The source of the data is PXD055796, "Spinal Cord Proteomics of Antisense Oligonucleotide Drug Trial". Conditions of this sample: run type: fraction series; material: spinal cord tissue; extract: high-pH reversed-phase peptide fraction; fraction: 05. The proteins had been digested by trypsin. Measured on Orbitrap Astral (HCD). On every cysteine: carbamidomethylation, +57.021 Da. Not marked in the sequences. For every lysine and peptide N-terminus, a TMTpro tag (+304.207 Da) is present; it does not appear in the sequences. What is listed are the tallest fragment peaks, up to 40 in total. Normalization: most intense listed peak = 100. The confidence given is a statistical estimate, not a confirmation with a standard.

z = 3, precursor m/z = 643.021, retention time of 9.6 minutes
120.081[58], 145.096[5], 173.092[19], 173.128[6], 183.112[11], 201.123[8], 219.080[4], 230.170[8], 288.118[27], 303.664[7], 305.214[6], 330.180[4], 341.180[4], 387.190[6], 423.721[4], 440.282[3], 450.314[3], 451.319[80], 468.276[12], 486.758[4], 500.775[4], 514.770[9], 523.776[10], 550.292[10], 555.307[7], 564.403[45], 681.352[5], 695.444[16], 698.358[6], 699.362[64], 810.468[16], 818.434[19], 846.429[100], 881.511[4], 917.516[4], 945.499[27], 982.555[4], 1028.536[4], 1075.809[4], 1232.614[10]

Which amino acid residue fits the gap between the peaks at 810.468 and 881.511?
It works out to 71.043, which fits alanine (A) (residue mass 71.037).

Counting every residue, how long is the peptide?
12 residues in total.

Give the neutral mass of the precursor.
A neutral mass of 1926.041 Da follows from (m/z − 1.00728) × 3.

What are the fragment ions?
y1: 451.319
y2: 564.403
y3: 695.444
y4: 810.468
y5: 881.511
y6: 982.555
b1: 468.276
b2: 555.307
b4: 699.362
b5: 846.429
b6: 945.499
b9: 1232.614
b4-H2O: 681.352
b7-H2O: 1028.536
a1: 440.282
a5: 818.434
int(TA-CO): 145.096
int(TA): 173.092
int(VT-CO): 173.128
int(VT-H2O): 183.112
int(VT): 201.123
int(TAD): 288.118
int(VTAD): 387.190
Imm-F: 120.081
intact tag: 305.214

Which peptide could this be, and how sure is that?
YSSGFVTADMIK
Confidence: confident
Runners-up: nothing close

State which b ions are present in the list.
b1, b2, b4, b5, b6 and b9.